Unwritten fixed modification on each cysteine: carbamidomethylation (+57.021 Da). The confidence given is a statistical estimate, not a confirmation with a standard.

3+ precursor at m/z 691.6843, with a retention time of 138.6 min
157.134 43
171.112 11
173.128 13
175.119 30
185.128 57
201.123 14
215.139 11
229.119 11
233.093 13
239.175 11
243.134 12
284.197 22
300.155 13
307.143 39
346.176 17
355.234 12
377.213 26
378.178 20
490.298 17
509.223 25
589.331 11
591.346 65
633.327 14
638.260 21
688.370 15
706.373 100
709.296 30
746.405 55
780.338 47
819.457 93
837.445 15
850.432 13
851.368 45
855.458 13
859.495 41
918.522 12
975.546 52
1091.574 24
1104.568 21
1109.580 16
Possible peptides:
1) KIEDFILYSIAAAEMACK 99%
Elemental formula: C93H149N21O28S2
Theoretical neutral mass: 2072.0322 Da
Cleavages seen: 11 of 17
From protein: 3-oxoacyl-[acyl-carrier-protein] synthase 2 (fabF, Q5LR60)
Peak assignments: 307.143 (y2), 378.178 (y3), 509.223 (y4), 633.327 (b5), 638.260 (y5), 709.296 (y6), 746.405 (b6), 780.338 (y7), 851.368 (y8), 859.495 (b7), 1091.574 (b9-H2O), 1109.580 (b9)
Probably co-isolated: ALVAAQETALEGVIDTLTTR [z=3] - 175.119 (y1), 185.128 (b2), 284.197 (b3), 355.234 (b4), 377.213 (y3), 490.298 (y4), 591.346 (y5), 706.373 (y6), 819.457 (y7), 855.458 (b9), 918.522 (y8), 975.546 (y9)

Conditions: The study's record names Alteromonas macleodii and Ruegeria pomeroyi DSS-3. The sample: strain: DSS-3; material: cells; medium: acetate. Proteolysis was carried out with trypsin. The peptides were measured on Orbitrap Fusion.